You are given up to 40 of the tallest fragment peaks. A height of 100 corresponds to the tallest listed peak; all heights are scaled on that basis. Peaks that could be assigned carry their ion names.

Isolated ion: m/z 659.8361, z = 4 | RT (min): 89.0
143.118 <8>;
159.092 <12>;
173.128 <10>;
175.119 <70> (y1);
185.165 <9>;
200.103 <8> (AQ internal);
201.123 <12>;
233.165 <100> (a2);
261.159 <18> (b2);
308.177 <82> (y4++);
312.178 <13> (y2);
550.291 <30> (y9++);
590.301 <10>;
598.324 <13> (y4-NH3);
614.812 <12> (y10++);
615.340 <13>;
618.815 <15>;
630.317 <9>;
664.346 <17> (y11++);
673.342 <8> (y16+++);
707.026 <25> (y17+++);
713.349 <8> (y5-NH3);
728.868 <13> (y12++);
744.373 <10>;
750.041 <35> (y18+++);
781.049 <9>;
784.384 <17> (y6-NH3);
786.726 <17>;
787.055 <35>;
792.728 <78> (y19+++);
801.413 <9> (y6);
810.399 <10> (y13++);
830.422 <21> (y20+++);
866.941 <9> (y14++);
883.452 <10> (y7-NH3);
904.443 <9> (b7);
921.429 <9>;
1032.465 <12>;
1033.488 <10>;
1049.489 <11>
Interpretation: FLQETERLYEVEAQVADFRHR
Probability correct: 99%
Chemical formula: C117H178N34O36
Explained intensity: 75%
Bonds covered: 15 of 20
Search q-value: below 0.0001
Residues whose order the peaks leave open: E6-R7, A13-V15, A16-D17, F18-R19

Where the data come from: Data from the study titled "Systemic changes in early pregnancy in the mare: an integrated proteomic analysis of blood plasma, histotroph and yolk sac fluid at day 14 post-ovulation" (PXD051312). Sample: Equus caballus. The proteins underwent trypsin digestion. The data were collected using HCD fragmentation.